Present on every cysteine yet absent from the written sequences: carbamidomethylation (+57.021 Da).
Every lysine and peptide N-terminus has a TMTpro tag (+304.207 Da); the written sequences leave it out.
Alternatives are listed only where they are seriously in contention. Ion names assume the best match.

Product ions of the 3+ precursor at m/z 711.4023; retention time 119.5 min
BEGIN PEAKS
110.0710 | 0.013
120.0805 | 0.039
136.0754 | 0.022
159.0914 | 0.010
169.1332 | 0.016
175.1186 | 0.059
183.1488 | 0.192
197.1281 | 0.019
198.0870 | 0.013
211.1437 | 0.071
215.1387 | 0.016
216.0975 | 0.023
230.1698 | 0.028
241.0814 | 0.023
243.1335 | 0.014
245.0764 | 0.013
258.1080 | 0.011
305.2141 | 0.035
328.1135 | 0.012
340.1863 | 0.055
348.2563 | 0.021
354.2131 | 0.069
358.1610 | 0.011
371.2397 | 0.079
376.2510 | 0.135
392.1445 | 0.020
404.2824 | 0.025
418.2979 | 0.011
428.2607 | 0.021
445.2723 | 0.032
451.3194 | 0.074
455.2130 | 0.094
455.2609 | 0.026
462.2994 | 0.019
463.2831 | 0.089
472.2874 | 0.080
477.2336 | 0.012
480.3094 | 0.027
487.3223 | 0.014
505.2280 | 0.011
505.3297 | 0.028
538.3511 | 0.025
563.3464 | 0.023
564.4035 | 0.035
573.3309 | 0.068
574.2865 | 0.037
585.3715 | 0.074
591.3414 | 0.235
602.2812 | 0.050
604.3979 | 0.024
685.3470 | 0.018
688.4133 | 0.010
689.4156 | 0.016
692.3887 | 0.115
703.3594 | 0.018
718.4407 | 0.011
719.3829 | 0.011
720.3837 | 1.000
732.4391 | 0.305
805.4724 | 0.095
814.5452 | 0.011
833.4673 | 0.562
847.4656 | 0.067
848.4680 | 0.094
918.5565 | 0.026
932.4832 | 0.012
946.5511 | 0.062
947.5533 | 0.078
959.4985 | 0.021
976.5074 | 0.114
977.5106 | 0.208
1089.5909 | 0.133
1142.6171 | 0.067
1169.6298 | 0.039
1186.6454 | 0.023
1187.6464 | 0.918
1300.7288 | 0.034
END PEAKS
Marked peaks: y1 +R at 175.1186 | y3 +PV at 371.2397 | y4 +T at 472.2874 | y5 +I at 585.3715 | y6 +F at 732.4391 | y7 +D at 847.4656 | y8 +E at 976.5074 | y9 +I at 1089.5909 | y10 +P at 1186.6454 | b1 +A at 376.2510 | b2 +S at 463.2831 | b3 +Q at 591.3414 | b4 +E at 720.3837 | b5 +L at 833.4673 | b6 +I at 946.5511 | y3-NH3 at 354.2131 | y4-NH3 at 455.2609 | b2-H2O at 445.2723 | b3-H2O at 573.3309 | b4-NH3 at 703.3594 | a1 at 348.2563 | a3 at 563.3464 | a4 at 692.3887 | a5 at 805.4724 | a6 at 918.5565 | int(PV-CO) at 169.1332 | int(IP-CO) at 183.1488 | int(PV) at 197.1281 | int(SQ-H2O) at 198.0870 | int(IP) at 211.1437 | int(IT) at 215.1387 | int(SQ) at 216.0975 | int(EL) at 243.1335 | int(ED) at 245.0764 | int(QE) at 258.1080 | int(PIE) at 340.1863 | int(IED) at 358.1610 | int(EDF) at 392.1445 | int(PIED) at 455.2130 | int(DFIT) at 477.2336 | int(IEDF) at 505.2280 | int(PIEDF) at 602.2812 | Imm-F at 120.0805 | cleaved tag at 305.2141
Possible sequences:
1) ASQELIPIEDFITPVR | 99%
Formula: C91[13C]7H159N21[15N]2O29 | Calculated mass: 2131.1850 Da | Precursor error: +0.1 ppm | Backbone bonds with an ion: 14 of 15 | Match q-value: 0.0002 | Source protein: Large ribosomal subunit protein mL40 (Mrpl40, Q9Z2Q5) | Residues: 78-93 | Organism: Mus musculus | Residues whose order the peaks leave open: P14-V15

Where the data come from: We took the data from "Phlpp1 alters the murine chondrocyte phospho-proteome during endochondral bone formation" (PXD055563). The sample derives from Mus musculus. Conditions of this sample: material: chondrocytes; extract: total protein (unenriched); fraction: 03. The peptides result from digestion with trypsin. Mass spectrometer used: Orbitrap Fusion Lumos.